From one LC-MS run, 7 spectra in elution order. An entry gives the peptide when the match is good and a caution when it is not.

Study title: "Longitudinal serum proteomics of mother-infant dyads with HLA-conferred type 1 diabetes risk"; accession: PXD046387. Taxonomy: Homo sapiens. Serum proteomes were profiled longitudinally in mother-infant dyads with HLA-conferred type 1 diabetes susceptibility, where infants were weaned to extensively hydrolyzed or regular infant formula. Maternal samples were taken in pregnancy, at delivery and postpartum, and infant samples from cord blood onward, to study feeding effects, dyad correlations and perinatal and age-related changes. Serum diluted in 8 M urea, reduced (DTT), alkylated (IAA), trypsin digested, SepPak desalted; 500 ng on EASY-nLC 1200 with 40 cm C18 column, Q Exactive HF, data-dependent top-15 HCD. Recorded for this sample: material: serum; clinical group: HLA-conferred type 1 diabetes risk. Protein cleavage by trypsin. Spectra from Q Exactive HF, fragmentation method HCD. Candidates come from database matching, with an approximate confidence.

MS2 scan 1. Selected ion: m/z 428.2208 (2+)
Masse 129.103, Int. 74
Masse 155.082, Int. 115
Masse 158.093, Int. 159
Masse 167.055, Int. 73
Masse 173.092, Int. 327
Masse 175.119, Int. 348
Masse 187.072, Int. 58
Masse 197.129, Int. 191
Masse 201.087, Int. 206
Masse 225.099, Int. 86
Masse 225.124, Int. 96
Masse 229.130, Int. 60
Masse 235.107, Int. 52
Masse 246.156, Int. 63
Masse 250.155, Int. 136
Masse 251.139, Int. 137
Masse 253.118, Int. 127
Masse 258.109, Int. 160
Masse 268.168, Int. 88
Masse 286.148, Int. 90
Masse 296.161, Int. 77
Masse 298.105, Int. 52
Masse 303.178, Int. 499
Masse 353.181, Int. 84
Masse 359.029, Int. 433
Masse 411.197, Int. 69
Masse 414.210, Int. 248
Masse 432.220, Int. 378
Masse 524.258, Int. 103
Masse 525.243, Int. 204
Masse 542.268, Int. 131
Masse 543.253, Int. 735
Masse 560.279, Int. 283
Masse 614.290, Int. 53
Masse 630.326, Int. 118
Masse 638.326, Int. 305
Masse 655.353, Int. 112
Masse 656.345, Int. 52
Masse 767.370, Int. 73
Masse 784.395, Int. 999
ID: AELQE(-h2o)GAR
Confidence in the match: 45%
Runners-up: nothing close
Annotation:
158.09 → y1-NH3
173.09 → a2
175.12 → y1
201.09 → b2
229.13 → y2-NH3
246.16 → y2
286.15 → y3-NH3
296.16 → b3-H2O
303.18 → y3
353.18 → internal LQE(-h2o)
414.21 → y4
524.26 → y5-H2O
525.24 → y5-NH3
542.27 → y5
638.33 → y6-NH3
655.35 → y6
767.37 → y7-NH3
784.40 → y7

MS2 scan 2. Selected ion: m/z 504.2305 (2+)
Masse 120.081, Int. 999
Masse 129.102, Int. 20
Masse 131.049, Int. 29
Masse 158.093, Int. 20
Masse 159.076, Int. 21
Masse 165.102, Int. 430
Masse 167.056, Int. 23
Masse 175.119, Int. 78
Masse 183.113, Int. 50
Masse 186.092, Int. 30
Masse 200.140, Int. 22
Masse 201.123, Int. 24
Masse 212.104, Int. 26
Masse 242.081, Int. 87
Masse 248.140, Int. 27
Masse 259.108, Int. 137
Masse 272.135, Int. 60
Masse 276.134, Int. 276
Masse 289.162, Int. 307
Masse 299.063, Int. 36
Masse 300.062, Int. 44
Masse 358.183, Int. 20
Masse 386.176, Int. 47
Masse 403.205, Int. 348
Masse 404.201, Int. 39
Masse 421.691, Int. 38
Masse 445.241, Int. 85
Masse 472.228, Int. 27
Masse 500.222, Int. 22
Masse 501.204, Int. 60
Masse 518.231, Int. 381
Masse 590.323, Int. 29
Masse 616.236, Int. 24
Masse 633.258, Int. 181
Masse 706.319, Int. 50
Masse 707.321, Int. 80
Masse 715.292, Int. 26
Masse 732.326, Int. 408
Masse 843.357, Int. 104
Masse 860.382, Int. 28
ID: FQVDN(deam)NNR
Confidence in the match: 98%
Runners-up: nothing close
Share of listed intensity explained: 75% | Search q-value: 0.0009 | Protein match: Alpha-2-macroglobulin (A2M, P01023)
Annotation:
120.08 → imm. F
158.09 → y1-NH3
175.12 → y1
248.14 → a2
259.11 → b2-NH3
272.14 → y2-NH3
276.13 → b2
289.16 → y2
386.18 → y3-NH3
403.21 → y3
421.69 → y7-H2O++
500.22 → y4-H2O
501.20 → y4-NH3
518.23 → y4
616.24 → y5-NH3
633.26 → y5
732.33 → y6
843.36 → y7-NH3
860.38 → y7

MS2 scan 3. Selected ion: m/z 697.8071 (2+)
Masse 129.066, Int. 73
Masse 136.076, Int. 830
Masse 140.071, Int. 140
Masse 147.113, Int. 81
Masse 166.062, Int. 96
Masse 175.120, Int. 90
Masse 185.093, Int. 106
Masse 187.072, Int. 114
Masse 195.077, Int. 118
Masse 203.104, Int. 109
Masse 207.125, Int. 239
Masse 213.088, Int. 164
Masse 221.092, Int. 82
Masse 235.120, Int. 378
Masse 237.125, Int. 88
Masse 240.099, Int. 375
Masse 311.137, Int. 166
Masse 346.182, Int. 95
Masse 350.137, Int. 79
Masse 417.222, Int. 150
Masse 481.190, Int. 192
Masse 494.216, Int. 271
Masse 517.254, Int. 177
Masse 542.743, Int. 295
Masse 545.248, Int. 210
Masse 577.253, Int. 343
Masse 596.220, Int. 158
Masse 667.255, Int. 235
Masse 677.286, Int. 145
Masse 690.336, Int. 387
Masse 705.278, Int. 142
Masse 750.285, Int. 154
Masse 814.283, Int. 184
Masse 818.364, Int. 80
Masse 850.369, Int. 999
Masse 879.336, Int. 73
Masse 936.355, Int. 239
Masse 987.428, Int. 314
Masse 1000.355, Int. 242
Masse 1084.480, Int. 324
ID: (pyro)-EQAPHC(cam)IC(cam)ANGR
Confidence in the match: 75%
Runners-up: nothing close
Annotation:
175.12 → y1
207.13 → internal PH-CO
235.12 → internal PH
240.10 → b2
311.14 → b3
346.18 → y3
417.22 → y4
481.19 → b8-NH3++
494.22 → y8++
517.25 → a5
542.74 → y9++
545.25 → b5
577.25 → y5
677.29 → a6
690.34 → y6
705.28 → b6
818.36 → b7
850.37 → y7
987.43 → y8
1084.48 → y9

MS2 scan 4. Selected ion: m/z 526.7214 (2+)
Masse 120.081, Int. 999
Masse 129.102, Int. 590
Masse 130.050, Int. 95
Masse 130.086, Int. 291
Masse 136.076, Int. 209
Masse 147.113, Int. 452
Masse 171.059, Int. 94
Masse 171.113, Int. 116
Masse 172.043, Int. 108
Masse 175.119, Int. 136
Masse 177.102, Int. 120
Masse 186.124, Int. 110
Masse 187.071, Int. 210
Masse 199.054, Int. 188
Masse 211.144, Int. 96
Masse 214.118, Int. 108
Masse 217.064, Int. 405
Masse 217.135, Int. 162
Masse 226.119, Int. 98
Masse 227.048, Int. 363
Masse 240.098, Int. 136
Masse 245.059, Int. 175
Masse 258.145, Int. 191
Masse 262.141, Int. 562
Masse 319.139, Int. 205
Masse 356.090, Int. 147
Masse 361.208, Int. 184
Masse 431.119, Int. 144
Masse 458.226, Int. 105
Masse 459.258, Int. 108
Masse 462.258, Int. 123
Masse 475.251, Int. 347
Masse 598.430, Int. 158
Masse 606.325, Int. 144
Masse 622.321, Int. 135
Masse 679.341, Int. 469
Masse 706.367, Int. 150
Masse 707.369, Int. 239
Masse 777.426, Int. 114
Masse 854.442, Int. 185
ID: C(pyrocam)TEGFNVDK
Confidence in the match: 75%
Runners-up: nothing close
Annotation:
120.08 → imm. F
129.10 → y1-H2O
130.09 → y1-NH3
147.11 → y1
186.12 → internal NV-CO
187.07 → internal EG
214.12 → internal NV
217.06 → a2
227.05 → b2-H2O
245.06 → b2
262.14 → y2
319.14 → internal GFN
356.09 → b3-H2O
361.21 → y3
431.12 → b4
458.23 → y4-NH3
475.25 → y4
622.32 → y5
679.34 → y6

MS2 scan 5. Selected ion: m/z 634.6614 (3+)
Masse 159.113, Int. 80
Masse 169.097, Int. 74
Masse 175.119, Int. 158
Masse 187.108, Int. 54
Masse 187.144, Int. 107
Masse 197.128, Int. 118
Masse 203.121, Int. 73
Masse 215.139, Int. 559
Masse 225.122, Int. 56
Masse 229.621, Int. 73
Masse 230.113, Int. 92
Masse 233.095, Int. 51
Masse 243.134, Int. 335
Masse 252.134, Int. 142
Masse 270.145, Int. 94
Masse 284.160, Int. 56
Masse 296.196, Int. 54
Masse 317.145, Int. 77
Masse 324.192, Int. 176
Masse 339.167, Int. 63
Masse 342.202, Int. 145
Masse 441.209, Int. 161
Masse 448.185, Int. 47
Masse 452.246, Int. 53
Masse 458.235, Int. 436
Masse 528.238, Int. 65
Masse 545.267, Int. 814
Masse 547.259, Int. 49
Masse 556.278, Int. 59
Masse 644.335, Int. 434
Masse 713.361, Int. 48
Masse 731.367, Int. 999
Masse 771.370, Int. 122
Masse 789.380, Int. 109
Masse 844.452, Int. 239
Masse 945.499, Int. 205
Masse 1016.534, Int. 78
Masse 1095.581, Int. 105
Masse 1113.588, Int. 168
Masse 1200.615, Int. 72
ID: EIVMTQSPATLSVSPGER
Confidence in the match: 99%
Runners-up: nothing close
Share of listed intensity explained: 93% | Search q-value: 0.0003 | Cleavage: one end was not made by the enzyme
Annotation:
159.11 → internal SV-CO
169.10 → internal PA
175.12 → y1
187.11 → internal SV
215.14 → a2
225.12 → b2-H2O
229.62 → y4++
230.11 → internal TQ
233.10 → internal MT
243.13 → b2
252.13 → internal PAT-H2O
270.15 → internal PAT
284.16 → internal VSP
317.15 → internal TQS
324.19 → b3-H2O
342.20 → b3
441.21 → y4-NH3
448.19 → internal MTQS
458.24 → y4
528.24 → y5-NH3
545.27 → y5
556.28 → b5-H2O
644.34 → y6
713.36 → y7-H2O
731.37 → y7
771.37 → b7-H2O
789.38 → b7
844.45 → y8
945.50 → y9
1016.53 → y10
1095.58 → y11-H2O
1113.59 → y11
1200.62 → y12

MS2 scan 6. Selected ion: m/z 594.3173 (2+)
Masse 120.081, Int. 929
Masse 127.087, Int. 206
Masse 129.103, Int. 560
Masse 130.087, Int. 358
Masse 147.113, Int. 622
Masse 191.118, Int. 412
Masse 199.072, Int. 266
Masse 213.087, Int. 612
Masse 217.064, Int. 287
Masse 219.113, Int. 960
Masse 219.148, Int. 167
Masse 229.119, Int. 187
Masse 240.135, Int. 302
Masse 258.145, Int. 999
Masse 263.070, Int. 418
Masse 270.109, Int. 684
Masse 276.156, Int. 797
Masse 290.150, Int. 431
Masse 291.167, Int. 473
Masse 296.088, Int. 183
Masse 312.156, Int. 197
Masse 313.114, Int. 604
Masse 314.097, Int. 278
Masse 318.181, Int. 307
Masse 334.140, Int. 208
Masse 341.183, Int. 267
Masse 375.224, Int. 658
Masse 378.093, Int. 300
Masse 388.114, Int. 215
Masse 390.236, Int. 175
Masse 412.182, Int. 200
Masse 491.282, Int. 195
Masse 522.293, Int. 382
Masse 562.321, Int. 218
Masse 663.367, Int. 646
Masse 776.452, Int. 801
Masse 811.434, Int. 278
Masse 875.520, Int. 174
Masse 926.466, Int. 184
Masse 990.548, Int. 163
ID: (carb)-GPDVLTATVSGK
Confidence in the match: 90%
Runners-up: nothing close
Share of listed intensity explained: 33% | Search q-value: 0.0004 | Protein match: Inter-alpha-trypsin inhibitor heavy chain H4 (ITIH4, Q14624)
Annotation:
129.10 → y1-H2O
130.09 → y1-NH3
147.11 → y1
291.17 → y3
312.16 → internal PDV
313.11 → b3
390.24 → y4
412.18 → b4
491.28 → y5
562.32 → y6
663.37 → y7
776.45 → y8
875.52 → y9
990.55 → y10

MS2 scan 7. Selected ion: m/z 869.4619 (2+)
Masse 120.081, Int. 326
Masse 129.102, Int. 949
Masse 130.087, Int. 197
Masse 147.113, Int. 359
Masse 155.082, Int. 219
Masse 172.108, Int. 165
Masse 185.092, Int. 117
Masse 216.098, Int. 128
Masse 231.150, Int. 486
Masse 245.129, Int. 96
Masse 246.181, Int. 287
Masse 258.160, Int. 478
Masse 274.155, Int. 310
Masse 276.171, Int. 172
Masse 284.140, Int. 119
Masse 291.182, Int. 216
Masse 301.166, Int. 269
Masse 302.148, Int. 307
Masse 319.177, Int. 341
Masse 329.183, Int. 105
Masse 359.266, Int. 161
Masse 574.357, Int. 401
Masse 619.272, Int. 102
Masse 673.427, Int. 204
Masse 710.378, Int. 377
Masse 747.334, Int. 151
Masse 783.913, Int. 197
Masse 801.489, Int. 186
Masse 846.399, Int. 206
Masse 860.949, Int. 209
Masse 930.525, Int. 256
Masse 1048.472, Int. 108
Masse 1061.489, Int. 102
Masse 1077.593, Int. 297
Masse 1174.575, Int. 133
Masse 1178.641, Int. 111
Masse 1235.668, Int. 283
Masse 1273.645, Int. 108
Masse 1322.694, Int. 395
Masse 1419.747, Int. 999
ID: (carb)-KFPSGTFEQVSQLVK
Confidence in the match: 85%
Runners-up: K(carb)FPSGTFEQVSQLVK (prob. 5%)
Share of listed intensity explained: 77% | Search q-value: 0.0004 | Protein match: Vitamin D-binding protein (GC, P02774)
Annotation (first sequence):
120.08 → imm. F
129.10 → y1-H2O
130.09 → y1-NH3
147.11 → y1
172.11 → b1
185.09 → internal PS
216.10 → internal SQ
245.13 → internal FP
246.18 → y2
291.18 → a2
301.17 → b2-H2O
302.15 → b2-NH3
319.18 → b2
329.18 → internal SQL
359.27 → y3
574.36 → y5
619.27 → internal PSGTFE
673.43 → y6
710.38 → y13++
783.91 → y14++
801.49 → y7
860.95 → p-NH3++
930.53 → y8
1048.47 → b9-NH3
1077.59 → y9
1178.64 → y10
1235.67 → y11
1322.69 → y12
1419.75 → y13